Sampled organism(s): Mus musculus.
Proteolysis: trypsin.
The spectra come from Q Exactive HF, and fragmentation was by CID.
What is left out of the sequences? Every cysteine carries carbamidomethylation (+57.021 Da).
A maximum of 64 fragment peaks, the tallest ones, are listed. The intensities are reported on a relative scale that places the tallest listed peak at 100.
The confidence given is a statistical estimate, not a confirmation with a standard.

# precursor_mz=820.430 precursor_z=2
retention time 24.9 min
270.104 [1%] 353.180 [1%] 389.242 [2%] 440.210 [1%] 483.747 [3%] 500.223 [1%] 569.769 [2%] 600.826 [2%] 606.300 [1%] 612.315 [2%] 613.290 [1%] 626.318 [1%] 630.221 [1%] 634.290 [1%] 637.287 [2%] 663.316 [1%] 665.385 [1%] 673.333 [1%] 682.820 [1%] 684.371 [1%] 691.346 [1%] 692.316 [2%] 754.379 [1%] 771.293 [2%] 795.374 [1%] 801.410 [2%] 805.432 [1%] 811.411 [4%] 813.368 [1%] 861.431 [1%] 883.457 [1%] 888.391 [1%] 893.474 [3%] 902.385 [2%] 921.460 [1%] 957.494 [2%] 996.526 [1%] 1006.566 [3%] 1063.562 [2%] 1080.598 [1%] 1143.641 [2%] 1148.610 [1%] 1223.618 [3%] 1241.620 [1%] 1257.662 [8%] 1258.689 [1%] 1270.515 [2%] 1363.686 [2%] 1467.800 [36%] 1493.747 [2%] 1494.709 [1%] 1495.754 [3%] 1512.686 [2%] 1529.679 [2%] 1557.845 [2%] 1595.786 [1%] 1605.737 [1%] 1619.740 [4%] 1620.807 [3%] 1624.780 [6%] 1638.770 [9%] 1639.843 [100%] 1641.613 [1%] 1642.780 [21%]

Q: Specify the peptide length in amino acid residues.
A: Length: 15 residues.

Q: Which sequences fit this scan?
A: GDPIGGHINNYLLEK
Estimated probability: 99%
Other contenders: n/a

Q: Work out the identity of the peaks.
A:
* 1639.843 = precursor
* 1467.800 = y13
* 1257.662 = y11
* 811.411 = precursor-H2O^2
* 893.474 = y7
* 1006.566 = y8
* 1493.747 = b14
* 600.826 = y10^2
* 569.769 = b11^2
* 389.242 = y3
* 606.300 = a7
* 665.385 = y5
* 634.290 = b7
* 270.104 = b3
* 626.318 = b12^2
* 440.210 = b5
* 861.431 = b9

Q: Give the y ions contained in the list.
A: y3, y5, y7, y8, y10, y11 and y13.

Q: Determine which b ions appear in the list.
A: b3, b5, b7, b9, b11, b12 and b14.